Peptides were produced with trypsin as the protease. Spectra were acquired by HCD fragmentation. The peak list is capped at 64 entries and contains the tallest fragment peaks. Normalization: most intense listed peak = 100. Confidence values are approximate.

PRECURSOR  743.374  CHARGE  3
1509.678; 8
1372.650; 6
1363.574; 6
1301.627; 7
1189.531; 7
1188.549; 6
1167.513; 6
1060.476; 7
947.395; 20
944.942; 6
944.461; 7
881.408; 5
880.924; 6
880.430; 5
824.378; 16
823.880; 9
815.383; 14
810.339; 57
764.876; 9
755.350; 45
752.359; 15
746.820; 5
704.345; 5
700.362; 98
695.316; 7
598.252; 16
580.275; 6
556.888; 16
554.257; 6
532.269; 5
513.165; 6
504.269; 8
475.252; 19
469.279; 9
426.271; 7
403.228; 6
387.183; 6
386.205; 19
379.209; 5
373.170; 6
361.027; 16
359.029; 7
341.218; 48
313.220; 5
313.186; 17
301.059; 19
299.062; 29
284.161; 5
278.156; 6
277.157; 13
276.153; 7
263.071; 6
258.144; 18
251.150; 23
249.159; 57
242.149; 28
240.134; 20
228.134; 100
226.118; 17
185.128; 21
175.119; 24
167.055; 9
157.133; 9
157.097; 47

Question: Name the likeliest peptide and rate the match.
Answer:
* (carb)-LALQLHPDRNPDDPQAQEK	almost certain

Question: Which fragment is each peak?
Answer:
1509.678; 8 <y13>
1372.650; 6 <unassigned>
1363.574; 6 <unassigned>
1301.627; 7 <unassigned>
1189.531; 7 <unassigned>
1188.549; 6 <unassigned>
1167.513; 6 <unassigned>
1060.476; 7 <unassigned>
947.395; 20 <unassigned>
944.942; 6 <unassigned>
944.461; 7 <y16++>
881.408; 5 <unassigned>
880.924; 6 <y15++ M+1>
880.430; 5 <y15++>
824.378; 16 <y14++ M+1>
823.880; 9 <y14++>
815.383; 14 <y7>
810.339; 57 <unassigned>
764.876; 9 <b13++>
755.350; 45 <y13++>
752.359; 15 <unassigned>
746.820; 5 <unassigned>
704.345; 5 <unassigned>
700.362; 98 <y6>
695.316; 7 <internal PDRNPD>
598.252; 16 <unassigned>
580.275; 6 <unassigned>
556.888; 16 <unassigned>
554.257; 6 <internal PQAQE>
532.269; 5 <unassigned>
513.165; 6 <unassigned>
504.269; 8 <unassigned>
475.252; 19 <y4>
469.279; 9 <b4>
426.271; 7 <internal ALQL>
403.228; 6 <unassigned>
387.183; 6 <y3-NH3>
386.205; 19 <y3-H2O>
379.209; 5 <internal QLH>
373.170; 6 <unassigned>
361.027; 16 <unassigned>
359.029; 7 <unassigned>
341.218; 48 <b3>
313.220; 5 <a3>
313.186; 17 <internal ALQ>
301.059; 19 <unassigned>
299.062; 29 <unassigned>
284.161; 5 <unassigned>
278.156; 6 <unassigned>
277.157; 13 <unassigned>
276.153; 7 <y2>
263.071; 6 <unassigned>
258.144; 18 <y2-H2O>
251.150; 23 <internal LH>
249.159; 57 <unassigned>
242.149; 28 <internal LQ>
240.134; 20 <unassigned>
228.134; 100 <b2>
226.118; 17 <internal PQ>
185.128; 21 <internal AL>
175.119; 24 <unassigned>
167.055; 9 <unassigned>
157.133; 9 <internal AL-CO>
157.097; 47 <b1>

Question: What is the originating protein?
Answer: DnaJ homolog subfamily B member 11 (DNAJB11, Q9UBS4), residues 48 to 66.

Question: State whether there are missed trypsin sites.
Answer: Total missed: 1 (after R9).